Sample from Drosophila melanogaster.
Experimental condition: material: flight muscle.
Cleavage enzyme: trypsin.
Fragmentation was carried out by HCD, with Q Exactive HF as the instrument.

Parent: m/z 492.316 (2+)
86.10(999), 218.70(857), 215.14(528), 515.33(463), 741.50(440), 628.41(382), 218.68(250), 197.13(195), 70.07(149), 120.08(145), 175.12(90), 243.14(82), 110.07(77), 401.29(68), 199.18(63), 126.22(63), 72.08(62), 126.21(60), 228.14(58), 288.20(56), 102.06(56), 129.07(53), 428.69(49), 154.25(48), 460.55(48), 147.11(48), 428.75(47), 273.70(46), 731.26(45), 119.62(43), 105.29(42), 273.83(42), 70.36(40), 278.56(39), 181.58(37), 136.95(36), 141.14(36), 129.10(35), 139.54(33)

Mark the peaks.
86.10 imm L/I | 102.06 a1 | 175.12 y1 | 215.14 a2 | 228.14 internal LN | 243.14 b2 | 288.20 y2 | 401.29 y3 | 515.33 y4 | 628.41 y5 | 741.50 y6

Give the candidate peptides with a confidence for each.
EILLNLIR
How sure: 99%

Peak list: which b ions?
b2.

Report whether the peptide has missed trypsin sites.
Count: 0.

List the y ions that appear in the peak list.
y1, y2, y3, y4, y5 and y6.

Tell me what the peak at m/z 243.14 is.
It is b2 at m/z 243.14: the first 2 residues (EI), charge 1+.